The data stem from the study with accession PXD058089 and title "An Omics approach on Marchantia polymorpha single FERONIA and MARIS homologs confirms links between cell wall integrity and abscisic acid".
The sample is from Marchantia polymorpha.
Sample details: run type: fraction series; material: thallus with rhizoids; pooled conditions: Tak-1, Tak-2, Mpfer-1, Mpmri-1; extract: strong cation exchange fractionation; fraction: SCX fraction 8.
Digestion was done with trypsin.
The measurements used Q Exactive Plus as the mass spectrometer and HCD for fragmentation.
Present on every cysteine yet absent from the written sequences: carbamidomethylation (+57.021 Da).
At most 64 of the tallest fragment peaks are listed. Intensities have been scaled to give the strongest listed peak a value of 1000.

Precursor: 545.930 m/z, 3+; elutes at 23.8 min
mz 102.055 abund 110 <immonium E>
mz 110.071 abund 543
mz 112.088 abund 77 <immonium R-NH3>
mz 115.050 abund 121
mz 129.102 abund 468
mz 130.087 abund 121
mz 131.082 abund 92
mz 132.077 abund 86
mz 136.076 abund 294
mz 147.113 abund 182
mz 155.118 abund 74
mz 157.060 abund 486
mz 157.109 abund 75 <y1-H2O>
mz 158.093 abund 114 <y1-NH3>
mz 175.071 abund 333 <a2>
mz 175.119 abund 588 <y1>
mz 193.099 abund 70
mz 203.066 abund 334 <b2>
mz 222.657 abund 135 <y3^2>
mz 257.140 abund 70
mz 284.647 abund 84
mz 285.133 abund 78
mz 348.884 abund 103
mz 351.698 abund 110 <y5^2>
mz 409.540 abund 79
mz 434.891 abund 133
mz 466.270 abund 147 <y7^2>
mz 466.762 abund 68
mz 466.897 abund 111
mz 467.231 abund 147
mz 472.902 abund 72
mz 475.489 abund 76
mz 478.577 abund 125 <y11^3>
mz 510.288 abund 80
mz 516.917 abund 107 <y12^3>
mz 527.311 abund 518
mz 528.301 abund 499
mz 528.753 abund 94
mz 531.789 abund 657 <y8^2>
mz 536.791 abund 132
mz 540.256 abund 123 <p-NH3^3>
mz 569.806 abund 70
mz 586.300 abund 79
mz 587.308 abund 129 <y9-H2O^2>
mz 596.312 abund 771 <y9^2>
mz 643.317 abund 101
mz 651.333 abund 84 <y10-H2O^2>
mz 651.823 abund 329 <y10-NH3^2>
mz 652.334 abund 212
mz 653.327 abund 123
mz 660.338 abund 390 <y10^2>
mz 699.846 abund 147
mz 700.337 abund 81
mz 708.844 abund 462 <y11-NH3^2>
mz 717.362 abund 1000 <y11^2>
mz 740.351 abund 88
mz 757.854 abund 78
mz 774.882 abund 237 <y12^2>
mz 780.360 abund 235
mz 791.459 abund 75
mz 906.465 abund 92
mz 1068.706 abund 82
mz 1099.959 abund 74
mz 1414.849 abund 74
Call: SDNQEMTKEELRR, very high
Modifications: none
Elemental formula: C64H110N22O26S
Matched intensity: 50%
Bond coverage: 9 of 12
Observed mass: 1634.768 Da
Order not fixed by the main ion series: T7-K8, L11-R12